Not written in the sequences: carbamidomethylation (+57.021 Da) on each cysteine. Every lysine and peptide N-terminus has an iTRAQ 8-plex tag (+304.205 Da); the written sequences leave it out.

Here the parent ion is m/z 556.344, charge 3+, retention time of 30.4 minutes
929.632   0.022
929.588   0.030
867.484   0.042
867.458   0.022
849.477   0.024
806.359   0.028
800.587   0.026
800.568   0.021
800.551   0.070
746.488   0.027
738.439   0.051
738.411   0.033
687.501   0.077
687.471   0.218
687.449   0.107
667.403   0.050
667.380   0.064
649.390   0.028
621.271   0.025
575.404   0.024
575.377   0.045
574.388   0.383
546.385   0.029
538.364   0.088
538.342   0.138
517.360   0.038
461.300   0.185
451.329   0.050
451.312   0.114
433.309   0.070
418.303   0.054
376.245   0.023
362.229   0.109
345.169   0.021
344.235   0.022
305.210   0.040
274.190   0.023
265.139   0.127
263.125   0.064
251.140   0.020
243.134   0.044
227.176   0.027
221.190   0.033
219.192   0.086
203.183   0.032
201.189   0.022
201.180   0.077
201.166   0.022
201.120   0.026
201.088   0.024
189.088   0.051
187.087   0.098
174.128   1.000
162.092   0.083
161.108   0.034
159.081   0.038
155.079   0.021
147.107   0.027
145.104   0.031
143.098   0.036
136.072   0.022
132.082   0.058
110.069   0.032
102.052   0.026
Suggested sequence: GVLLLEAESK
Match confidence: 99%
Modified residues: only the fixed ones
Elemental formula: C61[13C]14H131N17[15N]2O22
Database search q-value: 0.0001
Measured neutral mass: 1666.010 Da
Order not fixed by the main ion series: none
Peak identities:
- 574.388: b3
- 687.471: b4
- 461.300: b2
- 538.342: y2
- 451.312: y1
- 362.229: b1
- 800.551: b5
- 433.309: a2
- 738.439: y4
- 667.403: y3
- 867.484: y5
- 305.210: tag ion
- 929.588: b6
- 546.385: a3
- 649.390: y3-H2O
- 849.477: y5-H2O

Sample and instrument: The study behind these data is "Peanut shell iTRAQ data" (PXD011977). organism=Arachis hypogaea. Digestion was done with trypsin. Instrument | TripleTOF 5600.